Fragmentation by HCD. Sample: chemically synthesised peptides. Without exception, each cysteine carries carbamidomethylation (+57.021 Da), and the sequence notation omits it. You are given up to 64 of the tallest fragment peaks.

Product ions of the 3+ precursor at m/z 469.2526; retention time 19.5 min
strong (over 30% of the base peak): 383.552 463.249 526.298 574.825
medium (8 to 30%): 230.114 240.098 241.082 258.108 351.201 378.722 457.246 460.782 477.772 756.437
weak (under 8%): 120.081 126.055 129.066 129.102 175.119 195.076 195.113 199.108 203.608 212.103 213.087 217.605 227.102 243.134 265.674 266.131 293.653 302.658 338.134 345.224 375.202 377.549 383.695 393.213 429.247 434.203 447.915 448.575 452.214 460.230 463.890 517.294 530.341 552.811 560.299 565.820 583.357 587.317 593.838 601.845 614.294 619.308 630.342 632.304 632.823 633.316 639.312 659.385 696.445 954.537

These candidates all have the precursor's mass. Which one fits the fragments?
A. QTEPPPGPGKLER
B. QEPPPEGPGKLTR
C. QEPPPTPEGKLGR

Option C. Matched b and y fragment ions: 4 for A, 8 for B and 14 for C.

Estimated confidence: 99%
Fragment annotation:
mz,ion
175.119,y1+
345.224,y3+
530.341,y5+
265.674,y5++
659.385,y6+
756.437,y7+
378.722,y7++
429.247,y8++
954.537,y9+
477.772,y9++
526.298,y10++
351.201,y10+++
574.825,y11++
383.552,y11+++
258.108,b2+
452.214,b4+
517.294,y10-H2O++
565.820,y11-H2O++
630.342,y12-H2O++
240.098,b2-H2O+
241.082,b2-NH3+
338.134,b3-NH3+
434.203,b4-H2O+
632.304,b6-H2O+
230.114,a2+
463.249,parent-H2O+++
195.113,PP internal
199.108,PT internal
227.102,EP internal
393.213,PPPT internal
619.308,PPPTPE internal